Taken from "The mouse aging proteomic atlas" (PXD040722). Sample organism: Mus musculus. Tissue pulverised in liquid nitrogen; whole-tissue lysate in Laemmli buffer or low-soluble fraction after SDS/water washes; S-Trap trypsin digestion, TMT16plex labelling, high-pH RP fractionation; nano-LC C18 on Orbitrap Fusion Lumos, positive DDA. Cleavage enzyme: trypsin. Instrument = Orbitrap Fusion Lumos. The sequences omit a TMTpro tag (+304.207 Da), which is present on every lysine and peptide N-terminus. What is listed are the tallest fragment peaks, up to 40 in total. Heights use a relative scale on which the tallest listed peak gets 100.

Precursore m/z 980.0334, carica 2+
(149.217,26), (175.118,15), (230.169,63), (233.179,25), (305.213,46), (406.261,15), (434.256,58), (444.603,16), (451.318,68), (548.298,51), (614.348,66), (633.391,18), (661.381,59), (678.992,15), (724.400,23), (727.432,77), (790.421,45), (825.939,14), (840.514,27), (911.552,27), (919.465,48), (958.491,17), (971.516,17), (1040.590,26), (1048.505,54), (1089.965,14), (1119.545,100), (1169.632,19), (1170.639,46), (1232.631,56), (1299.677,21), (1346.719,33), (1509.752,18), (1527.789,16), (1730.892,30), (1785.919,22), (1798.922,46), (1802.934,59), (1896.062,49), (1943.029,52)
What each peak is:
tag ion	305.213
a(1)	406.261
b(1)	434.256
y(1)	451.318
b(2)	548.298
y(2)	614.348
a(3)	633.391
b(3)	661.381
y(3)	727.432
b(4)	790.421
y(4)	840.514
y(5)	911.552
b(5)	919.465
precursor-NH3++	971.516
y(6)	1040.590
b(6)	1048.505
b(7)	1119.545
y(7)	1169.632
b(8)	1232.631
ID: ENLEEEAIIM(+31.99)K
Est. probability: 0.90
Modifications: dioxidation on M10; Precursor mass error: -0.3 ppm; Bonds covered: 10 of 10; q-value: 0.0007; Source protein: NADH dehydrogenase [ubiquinone] 1 alpha subcomplex subunit 13 (Ndufa13, Q9ERS2); Residues: 89-99; Species: Mus musculus; Measured neutral mass: 1958.052 Da